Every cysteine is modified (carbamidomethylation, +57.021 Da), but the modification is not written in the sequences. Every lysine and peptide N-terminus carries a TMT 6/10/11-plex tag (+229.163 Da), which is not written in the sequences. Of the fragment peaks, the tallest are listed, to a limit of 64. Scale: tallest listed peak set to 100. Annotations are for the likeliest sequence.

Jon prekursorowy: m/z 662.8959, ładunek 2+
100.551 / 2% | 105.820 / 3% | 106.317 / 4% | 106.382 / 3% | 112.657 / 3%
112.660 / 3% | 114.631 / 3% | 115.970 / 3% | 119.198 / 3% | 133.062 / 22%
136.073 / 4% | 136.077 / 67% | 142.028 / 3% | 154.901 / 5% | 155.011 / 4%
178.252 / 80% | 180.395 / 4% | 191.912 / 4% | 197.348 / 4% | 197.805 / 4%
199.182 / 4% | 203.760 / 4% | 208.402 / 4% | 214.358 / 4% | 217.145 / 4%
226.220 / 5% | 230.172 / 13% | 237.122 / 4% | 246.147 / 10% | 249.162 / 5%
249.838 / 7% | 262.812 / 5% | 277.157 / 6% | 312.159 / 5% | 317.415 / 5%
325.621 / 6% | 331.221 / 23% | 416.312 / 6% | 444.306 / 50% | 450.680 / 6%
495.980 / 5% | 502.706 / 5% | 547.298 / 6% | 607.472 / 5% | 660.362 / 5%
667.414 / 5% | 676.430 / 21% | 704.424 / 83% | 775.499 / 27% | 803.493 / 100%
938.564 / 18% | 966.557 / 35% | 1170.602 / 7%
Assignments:
y1	133.062
y2	246.147
b1	331.221
b2	444.306
b4	704.424
b5	803.493
b6	966.557
a2	416.312
a4	676.430
a5	775.499
a6	938.564
int(YL-CO)	249.162
int(YL)	277.157
Y immonium	136.077
tag ion	230.172
Peptide call: TLPYVYLLN
Match probability: 0.99
Chemical formula: C62[13C]4H102N11[15N]O16 | Precursor error: +9.9 ppm | Intensity explained: 67% | Bonds covered: 7 of 8 | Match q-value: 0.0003 | Source protein: Geranylgeranyl pyrophosphate synthase-like protein (Dhaf_0098, B8FY62) | Location: 229-237 | Precursor neutral mass: 1323.777 Da | Order taken from the database: P3-Y4

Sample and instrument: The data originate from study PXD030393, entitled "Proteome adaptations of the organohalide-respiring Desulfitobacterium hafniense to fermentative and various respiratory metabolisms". Taxonomy: Desulfitobacterium hafniense DCB-2. Sample conditions: strain: DCB-2; material: cells; extract: OFF-Gel peptide fraction; fraction: 04. Proteins were proteolysed with trypsin. The spectra come from Orbitrap Fusion Lumos, and fragmentation was by HCD.